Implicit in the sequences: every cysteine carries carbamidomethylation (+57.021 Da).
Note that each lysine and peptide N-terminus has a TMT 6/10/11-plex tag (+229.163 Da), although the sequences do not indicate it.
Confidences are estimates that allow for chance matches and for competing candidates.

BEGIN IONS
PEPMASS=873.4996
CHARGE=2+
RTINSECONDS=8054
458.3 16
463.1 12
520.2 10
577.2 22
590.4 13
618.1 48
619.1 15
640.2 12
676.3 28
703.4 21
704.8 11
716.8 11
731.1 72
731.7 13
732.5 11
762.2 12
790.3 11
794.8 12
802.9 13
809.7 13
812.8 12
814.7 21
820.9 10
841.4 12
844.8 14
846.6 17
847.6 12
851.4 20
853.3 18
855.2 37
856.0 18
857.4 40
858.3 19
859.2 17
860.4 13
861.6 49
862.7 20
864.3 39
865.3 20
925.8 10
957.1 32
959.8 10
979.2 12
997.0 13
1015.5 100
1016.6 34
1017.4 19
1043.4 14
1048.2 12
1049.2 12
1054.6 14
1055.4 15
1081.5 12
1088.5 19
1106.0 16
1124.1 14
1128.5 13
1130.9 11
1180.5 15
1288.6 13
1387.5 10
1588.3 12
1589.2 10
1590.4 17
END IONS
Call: EVCIPEIVGGSK [99%]
PTMs: only the fixed ones
Elemental formula: C71[13C]8H134N16[15N]2O23S
Calculated monoisotopic mass: 1744.9799 Da
Precursor mass error: +2.7 ppm
Backbone bonds with an ion: 7 of 11
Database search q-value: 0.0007
Organism: Mus musculus
Residues the ladder does not order: E1-V2, P5-I7, S11-K12
Interpreted peaks: 463.1 -> y2 | 520.2 -> y3 | 577.2 -> y4 | 618.1 -> b3 | 619.1 -> b3 13C | 676.3 -> y5 | 731.1 -> b4 | 864.3 -> precursor-H2O++ | 1015.5 -> y8 | 1016.6 -> y8 13C | 1128.5 -> y9 | 1288.6 -> y10

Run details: The study's record names Homo sapiens and Mus musculus. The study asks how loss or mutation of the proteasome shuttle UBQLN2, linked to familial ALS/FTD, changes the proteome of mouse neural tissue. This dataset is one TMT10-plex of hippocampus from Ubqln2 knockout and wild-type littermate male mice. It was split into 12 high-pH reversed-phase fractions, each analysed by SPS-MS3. Conditions of this sample: material: hippocampus; tmt channels: Ubqln2 knockout and wild type littermates mixed; method: TMT10-plex SPS-MS3, Orbitrap Fusion; fraction: 8. Proteolytic enzyme: trypsin. Method used for fragmentation: CID. The fragment scans are low resolution (about ±0.5 m/z).